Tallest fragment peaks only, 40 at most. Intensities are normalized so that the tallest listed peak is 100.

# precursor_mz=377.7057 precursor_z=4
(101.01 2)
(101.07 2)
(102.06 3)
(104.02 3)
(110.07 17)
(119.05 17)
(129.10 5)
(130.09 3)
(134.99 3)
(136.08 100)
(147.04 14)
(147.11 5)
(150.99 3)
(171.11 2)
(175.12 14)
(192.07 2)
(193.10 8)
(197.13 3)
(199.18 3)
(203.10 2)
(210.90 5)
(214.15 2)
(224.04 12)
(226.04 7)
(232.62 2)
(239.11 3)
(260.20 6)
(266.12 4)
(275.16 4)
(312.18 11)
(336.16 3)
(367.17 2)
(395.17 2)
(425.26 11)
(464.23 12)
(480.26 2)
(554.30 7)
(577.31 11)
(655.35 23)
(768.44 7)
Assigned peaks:
| m/z | ion |
|---|---|
| 175.12 | y1 |
| 312.18 | y2 |
| 425.26 | y3 |
| 554.30 | y4 |
| 655.35 | y5 |
| 768.44 | y6 |
| 239.11 | TH internal |
| 266.12 | HQ internal |
| 336.16 | PTH internal |
| 367.17 | THQ internal |
| 464.23 | PTHQ internal |
| 480.26 | THQI internal |
| 577.31 | PTHQI internal |
| 101.07 | imm. Q |
| 102.06 | imm. E |
| 110.07 | imm. H |
| 136.08 | imm. Y |
Best match: YPTHQIITELHR
How sure: 99%
Precursor mass error: -0.4 ppm
Bond coverage: 6 of 11
Taxon: Bacillus subtilis
Stretches of unproven order: Y1-I6

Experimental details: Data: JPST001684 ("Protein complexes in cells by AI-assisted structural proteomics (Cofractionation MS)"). Origin (species): Bacillus subtilis subsp. subtilis str. 168. Sample details: strain: 168. Protease used: trypsin. These spectra were measured on Q Exactive.